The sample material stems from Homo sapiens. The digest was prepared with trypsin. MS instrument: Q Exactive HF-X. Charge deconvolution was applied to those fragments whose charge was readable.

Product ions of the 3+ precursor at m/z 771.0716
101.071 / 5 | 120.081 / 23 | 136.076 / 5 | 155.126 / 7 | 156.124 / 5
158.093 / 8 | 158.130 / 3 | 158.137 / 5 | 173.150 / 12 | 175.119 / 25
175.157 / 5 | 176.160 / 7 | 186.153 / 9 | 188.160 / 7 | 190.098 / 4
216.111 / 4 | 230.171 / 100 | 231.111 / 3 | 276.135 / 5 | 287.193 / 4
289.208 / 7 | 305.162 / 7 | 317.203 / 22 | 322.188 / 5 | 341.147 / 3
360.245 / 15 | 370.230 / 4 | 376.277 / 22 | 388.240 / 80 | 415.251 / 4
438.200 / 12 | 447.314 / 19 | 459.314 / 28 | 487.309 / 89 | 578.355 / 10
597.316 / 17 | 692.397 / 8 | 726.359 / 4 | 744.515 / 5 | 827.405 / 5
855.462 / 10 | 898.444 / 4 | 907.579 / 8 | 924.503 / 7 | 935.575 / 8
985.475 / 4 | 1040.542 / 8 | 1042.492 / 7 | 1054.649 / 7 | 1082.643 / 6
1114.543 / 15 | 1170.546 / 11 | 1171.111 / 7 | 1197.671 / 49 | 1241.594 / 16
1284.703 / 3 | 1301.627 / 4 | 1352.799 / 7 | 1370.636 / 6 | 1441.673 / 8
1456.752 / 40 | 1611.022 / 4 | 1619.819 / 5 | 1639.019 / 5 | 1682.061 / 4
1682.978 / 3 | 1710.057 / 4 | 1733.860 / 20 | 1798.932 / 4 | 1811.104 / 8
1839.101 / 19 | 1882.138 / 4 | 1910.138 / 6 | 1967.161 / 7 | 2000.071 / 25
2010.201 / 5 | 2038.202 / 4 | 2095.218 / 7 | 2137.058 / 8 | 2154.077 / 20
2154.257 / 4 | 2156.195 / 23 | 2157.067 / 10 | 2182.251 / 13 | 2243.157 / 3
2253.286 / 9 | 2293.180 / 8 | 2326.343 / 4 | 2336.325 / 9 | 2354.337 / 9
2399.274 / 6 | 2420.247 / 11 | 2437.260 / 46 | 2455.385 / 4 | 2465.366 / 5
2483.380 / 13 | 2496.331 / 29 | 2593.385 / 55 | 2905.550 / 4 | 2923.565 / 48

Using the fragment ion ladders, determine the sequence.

The precursor ion at m/z 771.0716 carries charge 3+, so its neutral mass is 2310.193 Da.

y series, reading in from the C-terminus, initial value water plus a proton (19.018):
y1 376.277: +357.259 = K(+229.16)
y2 447.314: +71.037 = A
y3 578.355: +131.041 = M
y4 692.397: +114.042 = N
y5 855.462: +163.065 = Y
y ion 1114.543: +259.081 = a gap (could be C(+57.02) + V, or M + Q, in either order)
Remainder from the last y ion to MH+: 1196.66 = a gap, not read here

b series, N-terminal residue first, counted from a proton (1.007):
b1 287.193: +286.186 = G with the terminal +229.16
b2 415.251: +128.058 = Q
b4 935.575: +520.324 = a gap (could be K(+229.16) + Y, in either order)
b5 1082.643: +147.068 = F
b6 1197.671: +115.028 = D
b7 1284.703: +87.032 = S
b9 1456.752: +172.049 = a gap (could be D + G, in either order)
b10 1619.819: +163.067 = Y
b11 1733.860: +114.041 = N
From the final b ion to the full peptide (MH+, water subtracted): 559.33 = a gap, not read here

Combined: [TMT6plex]-GQ(520.324 Da)FDS(172.049 Da)YNMAK[TMT6plex]. These steps give only the mass of each gap.

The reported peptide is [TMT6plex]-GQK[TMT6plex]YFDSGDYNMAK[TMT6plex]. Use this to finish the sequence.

520.324: K[TMT6plex]Y, 520.321 by calculation
172.049: GD, 172.048 by calculation
Calculated mass 2310.192 Da; observed 2310.193 Da.

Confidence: high
Peaks accounted for: Imm-Q = 101.071 | Imm-F = 120.081 | Imm-Y = 136.076 | tag ion = 230.171 | b1 = 287.193 | y1 = 376.277 | b2 = 415.251 | y2 = 447.314 | y3 = 578.355 | y4 = 692.397 | a3 = 744.515 | y5 = 855.462 | a4 = 907.579 | b4 = 935.575 | a5 = 1054.649 | b5 = 1082.643 | y8 = 1114.543 | b6 = 1197.671 | b7 = 1284.703 | b9 = 1456.752 | b10 = 1619.819 | b11 = 1733.860